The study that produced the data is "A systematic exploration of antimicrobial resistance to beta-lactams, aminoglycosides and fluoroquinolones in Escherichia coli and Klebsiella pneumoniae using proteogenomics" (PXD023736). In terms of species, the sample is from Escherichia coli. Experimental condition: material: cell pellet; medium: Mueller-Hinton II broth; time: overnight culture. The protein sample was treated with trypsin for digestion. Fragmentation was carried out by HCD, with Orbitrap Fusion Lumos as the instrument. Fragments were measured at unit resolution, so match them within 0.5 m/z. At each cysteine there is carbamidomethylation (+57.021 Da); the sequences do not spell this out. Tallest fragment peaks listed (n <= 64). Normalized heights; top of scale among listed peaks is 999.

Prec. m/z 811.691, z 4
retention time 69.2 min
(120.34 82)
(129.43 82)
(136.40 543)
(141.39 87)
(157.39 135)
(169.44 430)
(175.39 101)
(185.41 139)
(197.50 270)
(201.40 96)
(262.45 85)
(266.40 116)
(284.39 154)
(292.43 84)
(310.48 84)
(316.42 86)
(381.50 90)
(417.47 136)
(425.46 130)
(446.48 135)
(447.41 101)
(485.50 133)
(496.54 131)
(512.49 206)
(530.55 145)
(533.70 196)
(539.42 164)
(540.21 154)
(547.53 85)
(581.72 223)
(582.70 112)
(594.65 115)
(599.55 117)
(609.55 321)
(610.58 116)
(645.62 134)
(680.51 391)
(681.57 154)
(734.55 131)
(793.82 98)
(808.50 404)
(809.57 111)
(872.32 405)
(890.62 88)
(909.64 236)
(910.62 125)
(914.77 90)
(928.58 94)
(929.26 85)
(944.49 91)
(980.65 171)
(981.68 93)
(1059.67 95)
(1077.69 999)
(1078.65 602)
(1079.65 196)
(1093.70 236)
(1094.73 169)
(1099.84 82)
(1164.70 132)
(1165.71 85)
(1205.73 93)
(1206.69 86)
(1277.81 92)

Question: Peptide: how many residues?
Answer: Residues: 31.

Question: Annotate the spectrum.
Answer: 175.39 = y1, 446.48 = y4, 808.50 = y7, 909.64 = y8, 980.65 = y9, 1077.69 = y10, 539.42 = y10++, 1205.73 = y11, 381.50 = b4, 1164.70 = b12, 1277.81 = b13, 1059.67 = y10-H2O, 609.55 = y5 or b6, 680.51 = y6 or b7, 136.40 = Y immonium, 809.57 = y7 isotope, 910.62 = y8 isotope, 981.68 = y9 isotope, 1078.65 = y10 isotope, 1165.71 = b12 isotope, 1206.69 = y11 isotope

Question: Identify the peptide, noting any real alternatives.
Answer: IAPVLDALKADGIPVSLDSYQPATQAYALSR
Certainty: near certain